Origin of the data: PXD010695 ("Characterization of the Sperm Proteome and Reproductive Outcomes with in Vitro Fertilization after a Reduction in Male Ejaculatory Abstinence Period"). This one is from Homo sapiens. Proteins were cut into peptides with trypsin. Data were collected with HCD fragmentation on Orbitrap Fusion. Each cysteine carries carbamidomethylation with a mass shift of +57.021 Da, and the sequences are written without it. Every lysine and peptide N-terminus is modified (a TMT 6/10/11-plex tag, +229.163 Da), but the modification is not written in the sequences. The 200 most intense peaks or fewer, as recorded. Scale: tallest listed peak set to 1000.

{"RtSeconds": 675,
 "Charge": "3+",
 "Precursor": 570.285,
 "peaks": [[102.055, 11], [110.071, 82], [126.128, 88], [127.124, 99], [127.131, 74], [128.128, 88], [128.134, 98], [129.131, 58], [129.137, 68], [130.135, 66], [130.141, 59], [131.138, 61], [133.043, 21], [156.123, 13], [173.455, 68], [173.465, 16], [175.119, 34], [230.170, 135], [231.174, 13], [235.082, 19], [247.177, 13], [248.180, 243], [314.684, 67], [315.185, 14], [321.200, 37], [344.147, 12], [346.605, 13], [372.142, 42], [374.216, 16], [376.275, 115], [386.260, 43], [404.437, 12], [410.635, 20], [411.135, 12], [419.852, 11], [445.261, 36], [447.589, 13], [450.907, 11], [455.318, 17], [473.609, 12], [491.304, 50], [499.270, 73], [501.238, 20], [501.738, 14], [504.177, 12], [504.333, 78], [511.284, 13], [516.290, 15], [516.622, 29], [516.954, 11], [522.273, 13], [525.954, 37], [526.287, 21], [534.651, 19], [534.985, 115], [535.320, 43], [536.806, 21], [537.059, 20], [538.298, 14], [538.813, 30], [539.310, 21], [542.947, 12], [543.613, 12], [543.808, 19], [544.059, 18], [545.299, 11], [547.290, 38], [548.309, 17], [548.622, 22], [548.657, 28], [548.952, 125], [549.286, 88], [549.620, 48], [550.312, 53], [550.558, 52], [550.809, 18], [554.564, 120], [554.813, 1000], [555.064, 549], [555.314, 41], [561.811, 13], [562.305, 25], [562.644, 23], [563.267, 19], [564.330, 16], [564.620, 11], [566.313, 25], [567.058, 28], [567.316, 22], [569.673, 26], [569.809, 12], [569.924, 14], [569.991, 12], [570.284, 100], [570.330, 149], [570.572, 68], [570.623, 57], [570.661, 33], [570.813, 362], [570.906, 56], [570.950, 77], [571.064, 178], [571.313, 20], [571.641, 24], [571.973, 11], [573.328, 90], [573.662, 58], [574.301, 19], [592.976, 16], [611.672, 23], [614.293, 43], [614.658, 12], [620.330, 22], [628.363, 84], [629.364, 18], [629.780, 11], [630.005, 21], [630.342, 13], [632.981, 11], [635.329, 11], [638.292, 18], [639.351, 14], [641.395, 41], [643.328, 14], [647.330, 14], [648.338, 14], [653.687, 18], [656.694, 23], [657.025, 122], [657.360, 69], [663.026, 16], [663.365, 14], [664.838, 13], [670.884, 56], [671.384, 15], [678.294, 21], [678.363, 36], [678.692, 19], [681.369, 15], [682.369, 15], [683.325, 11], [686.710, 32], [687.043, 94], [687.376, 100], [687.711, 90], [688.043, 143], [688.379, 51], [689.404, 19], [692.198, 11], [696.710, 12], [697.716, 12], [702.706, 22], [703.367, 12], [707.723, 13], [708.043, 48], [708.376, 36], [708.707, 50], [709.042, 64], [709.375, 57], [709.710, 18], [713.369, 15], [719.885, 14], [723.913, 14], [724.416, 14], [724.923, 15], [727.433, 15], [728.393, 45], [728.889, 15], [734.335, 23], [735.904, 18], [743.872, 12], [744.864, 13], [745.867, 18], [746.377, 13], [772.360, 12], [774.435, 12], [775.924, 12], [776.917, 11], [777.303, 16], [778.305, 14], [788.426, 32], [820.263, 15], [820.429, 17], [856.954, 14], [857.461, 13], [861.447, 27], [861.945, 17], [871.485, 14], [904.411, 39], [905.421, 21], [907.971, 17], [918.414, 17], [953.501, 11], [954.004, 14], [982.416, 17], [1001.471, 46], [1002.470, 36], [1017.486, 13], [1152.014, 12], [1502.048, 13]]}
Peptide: DAASCM(ox)TVHDK [good]
Modifications: oxidation on M6; Elemental formula: C64[13C]8H119N17[15N]2O24S2; Explained intensity: 21%; Cleavages seen: 6 of 10; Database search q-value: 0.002; From protein: Vacuolar protein sorting-associated protein 41 homolog (VPS41, P49754); Location: 46-56; Taxon: Homo sapiens; Precursor neutral mass: 1707.833 Da; Residues the ladder does not order: D1-S4, M6-T7
Fragment annotation: y1 at 376.275, y2 at 491.304, y3 at 628.363, y3++ at 314.684, y4 at 727.433, b4 at 574.301, b5 at 734.335, b7 at 982.416, b7-CH4SO at 918.414, b8-CH4SO at 1017.486, precursor-CH4SO+++ at 548.952, precursor+++ at 570.284, immonium H at 110.071, immonium C(cam) at 133.043, cleaved tag at 230.170, reporter ion at 126.128, reporter ion at 127.124, reporter ion at 127.131, reporter ion at 128.128, reporter ion at 128.134, reporter ion at 129.131, reporter ion at 129.137, reporter ion at 130.135, reporter ion at 130.141, reporter ion at 131.138, cleaved tag iso1 at 231.174, y3++ iso1 at 315.185, precursor-CH4SO+++ iso1 at 549.286, precursor-CH4SO+++ iso2 at 549.620, precursor+++ iso1 at 570.623, y3 iso1 at 629.364